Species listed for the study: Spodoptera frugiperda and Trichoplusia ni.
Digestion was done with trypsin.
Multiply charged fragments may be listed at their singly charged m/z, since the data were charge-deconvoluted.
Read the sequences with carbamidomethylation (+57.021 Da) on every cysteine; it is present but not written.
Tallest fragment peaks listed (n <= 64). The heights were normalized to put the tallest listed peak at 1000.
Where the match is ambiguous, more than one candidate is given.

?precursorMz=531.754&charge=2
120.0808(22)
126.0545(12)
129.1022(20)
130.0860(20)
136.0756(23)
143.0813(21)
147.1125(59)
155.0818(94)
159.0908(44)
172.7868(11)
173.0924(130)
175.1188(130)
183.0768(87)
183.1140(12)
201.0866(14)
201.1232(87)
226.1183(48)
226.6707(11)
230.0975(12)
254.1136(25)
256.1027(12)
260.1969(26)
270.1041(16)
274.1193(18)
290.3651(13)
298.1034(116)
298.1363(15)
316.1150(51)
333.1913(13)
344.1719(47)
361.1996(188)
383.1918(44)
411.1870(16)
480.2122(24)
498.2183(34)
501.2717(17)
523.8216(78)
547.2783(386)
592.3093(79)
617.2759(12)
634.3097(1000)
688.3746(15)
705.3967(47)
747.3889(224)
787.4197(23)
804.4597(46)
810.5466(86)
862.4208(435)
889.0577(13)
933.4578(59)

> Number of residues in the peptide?
8 residues.

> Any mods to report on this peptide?
No.

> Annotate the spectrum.
175.1188,y1
361.1996,y2
547.2783,y3
634.3097,y4
747.3889,y5
862.4208,y6
933.4578,y7
201.0866,b2
316.1150,b3
344.1719,y2-NH3
183.0768,b2-H2O
298.1034,b3-H2O
411.1870,b4-H2O
498.2183,b5-H2O
173.0924,a2
183.1140,internal LS-H2O
201.1232,internal LS
274.1193,internal SW
159.0908,immonium W

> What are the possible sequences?
- EADLSWWR - 99%

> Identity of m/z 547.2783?
m/z 547.2783 = y3; the last 3 residues (WWR), charge 1+.

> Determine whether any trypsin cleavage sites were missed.
It has none.

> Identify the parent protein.
Chromodomain-helicase-DNA-binding protein 1 (LOC126911471, A0A2H1VTI9, Spodoptera frugiperda), residues 339 to 346; it is shared, with other genes numbering 1.

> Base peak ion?
That peak, m/z 634.3097, is y4: the last 4 residues (SWWR), charge 1+.